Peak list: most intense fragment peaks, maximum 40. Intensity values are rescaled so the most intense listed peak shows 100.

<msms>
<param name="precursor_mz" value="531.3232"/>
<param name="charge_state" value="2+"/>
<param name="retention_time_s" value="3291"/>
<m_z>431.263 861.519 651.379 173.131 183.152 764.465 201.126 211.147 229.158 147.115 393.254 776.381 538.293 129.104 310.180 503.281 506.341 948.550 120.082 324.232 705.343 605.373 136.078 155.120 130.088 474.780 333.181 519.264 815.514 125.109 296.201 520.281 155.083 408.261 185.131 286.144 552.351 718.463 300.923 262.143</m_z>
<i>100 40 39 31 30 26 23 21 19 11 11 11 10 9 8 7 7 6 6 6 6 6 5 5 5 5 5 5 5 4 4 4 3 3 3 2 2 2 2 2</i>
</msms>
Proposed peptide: LSPLLS[Formyl]IYK, probability 90%
Elemental formula: C51H84N10O14
Precursor mass error: +14.1 ppm
Bond coverage: 7 of 8
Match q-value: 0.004
Source protein: Aldehyde-alcohol dehydrogenase (adhE, A0AB35G039)
Species: Leuconostoc gelidum
Stretches of unproven order: S6-I7
Fragment assignments: [(431.26, "y7^2"), (861.52, "y7"), (651.38, "y5"), (173.13, "a2"), (183.15, "int PL-28"), (764.47, "y6"), (201.13, "b2"), (211.15, "int PL"), (147.12, "y1"), (393.25, "b4-18"), (538.29, "y4"), (129.10, "y1-18"), (310.18, "y2"), (506.34, "b5-18"), (948.55, "y8"), (324.23, "int PLL"), (136.08, "immonium Y"), (130.09, "y1-17"), (474.78, "y8^2"), (520.28, "y4-18")]

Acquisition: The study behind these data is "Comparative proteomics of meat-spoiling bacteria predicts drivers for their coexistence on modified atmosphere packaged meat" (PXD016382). Conditions of this sample: material: bacterial cells; medium: meat simulation medium; time: exponential growth phase. For digestion, trypsin was used. The fragmentation method was HCD, and the measurements were made on Q Exactive HF-X.